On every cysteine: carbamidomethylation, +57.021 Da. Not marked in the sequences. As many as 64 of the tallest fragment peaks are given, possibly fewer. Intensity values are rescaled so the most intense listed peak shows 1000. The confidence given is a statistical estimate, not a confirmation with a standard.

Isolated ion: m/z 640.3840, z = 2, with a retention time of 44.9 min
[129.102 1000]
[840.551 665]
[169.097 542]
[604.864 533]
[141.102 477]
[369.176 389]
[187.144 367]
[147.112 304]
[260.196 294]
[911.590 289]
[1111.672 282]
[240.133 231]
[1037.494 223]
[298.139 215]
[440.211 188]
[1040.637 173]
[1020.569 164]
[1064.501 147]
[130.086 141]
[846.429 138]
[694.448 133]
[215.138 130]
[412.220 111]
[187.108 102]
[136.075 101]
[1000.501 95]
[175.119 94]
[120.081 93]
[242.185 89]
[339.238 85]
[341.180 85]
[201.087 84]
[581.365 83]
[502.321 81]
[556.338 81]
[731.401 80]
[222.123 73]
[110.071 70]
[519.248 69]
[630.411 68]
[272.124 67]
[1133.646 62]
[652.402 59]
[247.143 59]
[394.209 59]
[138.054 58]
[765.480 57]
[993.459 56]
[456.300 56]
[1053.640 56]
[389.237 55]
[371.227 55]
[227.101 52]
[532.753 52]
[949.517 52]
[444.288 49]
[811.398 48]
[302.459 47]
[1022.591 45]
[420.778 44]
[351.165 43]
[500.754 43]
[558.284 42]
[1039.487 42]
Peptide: APAEAPIKIEIK
Match probability: 99%
Modified residues: none
Chemical formula: C59H102N14O17
Explained intensity: 74%
Cleavages seen: 10 of 11
Measured neutral mass: 1278.753 Da
Marked peaks: 129.102: y(1)-H2O+, 130.086: y(1)-NH3+, 141.102: a(2)+, 147.112: y(1)+, 169.097: b(2)+, 201.087: int(AE), 222.123: b(3)-H2O+, 240.133: b(3)+, 242.185: y(2)-H2O+, 260.196: y(2)+, 272.124: int(AEA), 298.139: int(PAE), 339.238: int(PIK), 341.180: a(4)+, 351.165: b(4)-H2O+, 369.176: b(4)+, 371.227: y(3)-H2O+, 389.237: y(3)+, 412.220: a(5)+, 420.778: y(7)++, 440.211: b(5)+, 456.300: y(8)++, 502.321: y(4)+, 556.338: y(10)++, 581.365: int(PIKIE), 604.864: y(11)++, 630.411: y(5)+, 694.448: int(PIKIEI), 840.551: y(7)+, 911.590: y(8)+, 1020.569: b(10)+, 1040.637: y(9)+, 1111.672: y(10)+, 1133.646: b(11)+

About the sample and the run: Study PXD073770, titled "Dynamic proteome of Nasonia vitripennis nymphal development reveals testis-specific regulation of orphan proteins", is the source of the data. The sample analysed here came from Nasonia vitripennis. Digestion: trypsin. Spectra were acquired on Q Exactive HF.